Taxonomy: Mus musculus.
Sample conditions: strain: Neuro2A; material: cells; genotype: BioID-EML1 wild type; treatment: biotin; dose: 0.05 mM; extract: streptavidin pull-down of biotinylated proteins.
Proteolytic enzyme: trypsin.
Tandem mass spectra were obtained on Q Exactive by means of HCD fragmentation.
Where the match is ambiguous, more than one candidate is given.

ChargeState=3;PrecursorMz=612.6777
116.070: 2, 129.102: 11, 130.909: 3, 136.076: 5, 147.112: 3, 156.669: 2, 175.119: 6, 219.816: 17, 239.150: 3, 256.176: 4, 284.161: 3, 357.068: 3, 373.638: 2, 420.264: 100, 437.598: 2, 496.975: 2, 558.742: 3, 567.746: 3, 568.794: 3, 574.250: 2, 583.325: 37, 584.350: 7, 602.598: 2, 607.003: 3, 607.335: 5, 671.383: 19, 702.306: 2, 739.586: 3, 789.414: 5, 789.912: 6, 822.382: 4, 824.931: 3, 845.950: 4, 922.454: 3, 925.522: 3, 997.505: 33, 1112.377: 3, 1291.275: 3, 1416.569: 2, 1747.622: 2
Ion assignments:
175.12 y1
584.35 y5
420.26 y7(2+)
583.33 y10(2+)
671.38 b6
997.51 b9
789.41 y14-NH3(2+)
845.95 y15-NH3(2+)
607.00 parent-NH3(3+)
256.18 VR internal
607.34 parent-NH3(3+) 13C
789.91 y14-NH3(2+) 13C
What it could be:
#1 KLTGRDPNDVRPIQAR (probable)
Calculated monoisotopic mass: 1835.0126 Da; Explained intensity: 70%; Backbone bonds with an ion: 4 of 15; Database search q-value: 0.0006; From protein: Pinin (Pnn, O35691); Precursor neutral mass: 1835.011 Da